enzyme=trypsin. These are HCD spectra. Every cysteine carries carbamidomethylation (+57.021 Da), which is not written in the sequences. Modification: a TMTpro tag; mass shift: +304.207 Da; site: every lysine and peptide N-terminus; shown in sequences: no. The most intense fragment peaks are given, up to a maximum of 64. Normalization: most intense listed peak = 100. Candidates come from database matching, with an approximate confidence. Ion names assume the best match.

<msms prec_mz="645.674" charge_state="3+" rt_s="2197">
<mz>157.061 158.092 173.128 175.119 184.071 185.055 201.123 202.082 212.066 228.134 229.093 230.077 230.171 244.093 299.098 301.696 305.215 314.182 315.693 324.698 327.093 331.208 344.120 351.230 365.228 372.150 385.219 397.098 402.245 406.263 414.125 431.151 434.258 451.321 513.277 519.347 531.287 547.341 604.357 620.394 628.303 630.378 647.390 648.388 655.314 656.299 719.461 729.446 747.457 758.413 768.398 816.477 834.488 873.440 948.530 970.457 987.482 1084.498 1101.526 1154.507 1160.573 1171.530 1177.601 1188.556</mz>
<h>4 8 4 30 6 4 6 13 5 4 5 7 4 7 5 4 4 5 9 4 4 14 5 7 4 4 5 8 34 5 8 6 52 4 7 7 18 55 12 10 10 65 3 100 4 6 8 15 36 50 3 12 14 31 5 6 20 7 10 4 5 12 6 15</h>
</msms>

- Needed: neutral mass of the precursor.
  Multiplying (m/z − 1.00728) by 3 gives a neutral mass of 1934.000 Da.

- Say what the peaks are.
  175.119 -> y1 +R, 331.208 -> y3 +GV, 402.245 -> y4 +A, 531.287 -> y5 +E, 758.413 -> y7 +IN, 873.440 -> y8 +D, 987.482 -> y9 +N, 1101.526 -> y10 +N, 1188.556 -> y11 +S, 434.258 -> b1 +E, 547.341 -> b2 +L, 648.388 -> b3 +T, 747.457 -> b4 +V, 834.488 -> b5 +S, 948.530 -> b6 +N, 1177.601 -> b8 +ND, 158.092 -> y1-NH3, 314.182 -> y3-NH3, 385.219 -> y4-NH3, 513.277 -> y5-H2O, 628.303 -> y6-NH3, 970.457 -> y9-NH3, 1084.498 -> y10-NH3, 1171.530 -> y11-NH3, 630.378 -> b3-H2O, 729.446 -> b4-H2O, 816.477 -> b5-H2O, 1160.573 -> b8-NH3, 406.263 -> a1, 519.347 -> a2, 620.394 -> a3, 719.461 -> a4, 173.128 -> int(TV-CO), 184.071 -> int(SN-H2O), 201.123 -> int(TV), 202.082 -> int(SN), 228.134 -> int(IN), 229.093 -> int(NN), 230.077 -> int(ND), 244.093 -> int(NE), 344.120 -> int(NND), 372.150 -> int(NEAG), 431.151 -> int(SNND), 305.215 -> whole tag

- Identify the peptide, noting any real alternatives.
  ELTVSNNDINEAGVR
Probability: 99%

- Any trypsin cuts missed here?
  Missed cleavages: none.

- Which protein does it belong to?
  Ribonuclease inhibitor (RNH1, P13489), residues 174 to 188.

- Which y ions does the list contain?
  y1, y3, y4, y5, y7, y8, y9, y10 and y11.

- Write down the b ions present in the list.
  b1, b2, b3, b4, b5, b6 and b8.